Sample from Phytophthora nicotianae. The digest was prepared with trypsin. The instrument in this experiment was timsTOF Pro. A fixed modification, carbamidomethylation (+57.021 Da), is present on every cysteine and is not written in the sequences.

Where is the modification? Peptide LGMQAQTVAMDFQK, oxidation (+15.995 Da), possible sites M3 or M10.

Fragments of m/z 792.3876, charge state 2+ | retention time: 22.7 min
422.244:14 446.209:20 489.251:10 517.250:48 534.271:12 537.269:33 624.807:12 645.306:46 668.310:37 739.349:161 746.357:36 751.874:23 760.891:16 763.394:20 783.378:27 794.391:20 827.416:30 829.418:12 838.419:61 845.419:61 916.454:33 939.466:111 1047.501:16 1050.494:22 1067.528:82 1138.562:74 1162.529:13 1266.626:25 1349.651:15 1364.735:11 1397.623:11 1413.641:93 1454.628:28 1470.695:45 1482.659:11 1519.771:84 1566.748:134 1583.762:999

The evidence from y6 at 739.349, y8 at 939.466 and y9 at 1067.528 fits M3 and not M10. Site assignment: M3 (LGM(+15.99)QAQTVAMDFQK).

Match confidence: very strong, 99%
Assignments:
422.244	y3
537.269	y4
668.310	y5
739.349	y6
838.419	y7
939.466	y8
1067.528	y9
534.271	y9++
1138.562	y10
1266.626	y11
1413.641	y12
1470.695	y13
446.209	b4
517.250	b5
645.306	b6
746.357	b7
845.419	b8
916.454	b9
1047.501	b10
1162.529	b11
1050.494	y9-NH3
624.807	y11-H2O++
1349.651	y12-CH4SO
827.416	b8-H2O
489.251	a5
783.378	precursor-H2O++
1583.762	precursor